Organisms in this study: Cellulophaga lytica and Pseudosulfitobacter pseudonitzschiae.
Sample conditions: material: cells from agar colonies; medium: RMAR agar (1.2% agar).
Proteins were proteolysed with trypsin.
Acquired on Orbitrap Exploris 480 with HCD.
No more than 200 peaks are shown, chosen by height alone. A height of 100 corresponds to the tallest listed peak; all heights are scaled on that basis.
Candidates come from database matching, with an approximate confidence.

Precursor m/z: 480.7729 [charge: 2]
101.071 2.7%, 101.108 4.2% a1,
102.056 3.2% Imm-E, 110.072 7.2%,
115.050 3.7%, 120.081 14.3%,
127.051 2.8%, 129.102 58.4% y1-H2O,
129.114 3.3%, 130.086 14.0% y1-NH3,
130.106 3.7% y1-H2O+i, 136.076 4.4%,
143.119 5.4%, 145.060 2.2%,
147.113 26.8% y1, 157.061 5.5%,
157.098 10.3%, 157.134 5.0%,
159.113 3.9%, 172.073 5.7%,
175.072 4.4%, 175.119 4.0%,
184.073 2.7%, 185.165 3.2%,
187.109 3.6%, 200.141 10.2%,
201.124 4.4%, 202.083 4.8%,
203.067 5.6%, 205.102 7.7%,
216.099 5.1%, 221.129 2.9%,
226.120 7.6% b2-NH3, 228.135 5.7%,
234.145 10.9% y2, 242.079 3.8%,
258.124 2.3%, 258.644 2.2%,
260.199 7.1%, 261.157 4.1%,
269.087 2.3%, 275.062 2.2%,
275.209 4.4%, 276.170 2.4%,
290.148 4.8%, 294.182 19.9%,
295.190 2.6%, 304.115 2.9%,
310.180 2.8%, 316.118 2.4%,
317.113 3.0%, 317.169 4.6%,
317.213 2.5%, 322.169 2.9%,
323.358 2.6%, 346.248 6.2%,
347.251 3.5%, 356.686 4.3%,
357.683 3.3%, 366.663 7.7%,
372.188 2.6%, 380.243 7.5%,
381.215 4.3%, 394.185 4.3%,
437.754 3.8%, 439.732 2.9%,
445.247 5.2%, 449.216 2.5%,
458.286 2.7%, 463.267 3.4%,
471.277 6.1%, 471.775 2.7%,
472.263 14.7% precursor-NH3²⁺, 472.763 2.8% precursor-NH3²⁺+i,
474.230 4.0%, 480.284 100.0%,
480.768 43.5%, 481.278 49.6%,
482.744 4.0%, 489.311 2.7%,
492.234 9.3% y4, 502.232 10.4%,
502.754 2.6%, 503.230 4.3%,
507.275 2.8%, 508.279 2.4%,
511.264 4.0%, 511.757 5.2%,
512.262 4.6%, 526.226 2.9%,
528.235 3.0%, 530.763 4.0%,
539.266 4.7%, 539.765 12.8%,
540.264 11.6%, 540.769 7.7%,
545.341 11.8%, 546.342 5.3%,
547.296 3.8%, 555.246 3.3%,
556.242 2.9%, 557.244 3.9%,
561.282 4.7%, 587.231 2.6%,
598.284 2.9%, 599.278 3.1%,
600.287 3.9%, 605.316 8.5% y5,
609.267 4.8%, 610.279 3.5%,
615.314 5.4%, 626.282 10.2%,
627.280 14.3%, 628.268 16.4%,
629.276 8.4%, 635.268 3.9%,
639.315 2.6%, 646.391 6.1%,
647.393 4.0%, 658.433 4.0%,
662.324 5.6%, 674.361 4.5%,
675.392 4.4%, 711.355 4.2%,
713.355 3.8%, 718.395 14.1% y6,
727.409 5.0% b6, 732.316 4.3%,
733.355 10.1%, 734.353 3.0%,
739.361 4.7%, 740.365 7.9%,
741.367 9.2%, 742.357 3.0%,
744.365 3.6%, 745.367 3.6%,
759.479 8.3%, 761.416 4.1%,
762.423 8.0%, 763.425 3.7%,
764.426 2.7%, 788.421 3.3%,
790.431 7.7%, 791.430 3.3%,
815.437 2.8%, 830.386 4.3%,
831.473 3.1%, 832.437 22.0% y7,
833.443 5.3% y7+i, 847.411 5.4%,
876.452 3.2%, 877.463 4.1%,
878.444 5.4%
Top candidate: KNLIEESK
Conf.: 0.99
Modifications: none
Monoisotopic mass: 959.5288 Da
Error: +2.6 ppm
Explained intensity: 20%
Bonds covered: 6 of 7
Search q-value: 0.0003
Source protein: C4-type zinc ribbon domain-containing protein (Celly_0593, F0RAN5)
Protein positions: 72-79
Species: Cellulophaga lytica
Residues whose order the peaks leave open: none
Looks chimeric with: TMGHAGAIVGGSDDTAQAKK, 4+, precursor 479.49. Ions: 275.209 (y2); 346.248 (y3); 545.341 (y5); 646.391 (y6); 739.361 (b8); 761.416 (y7)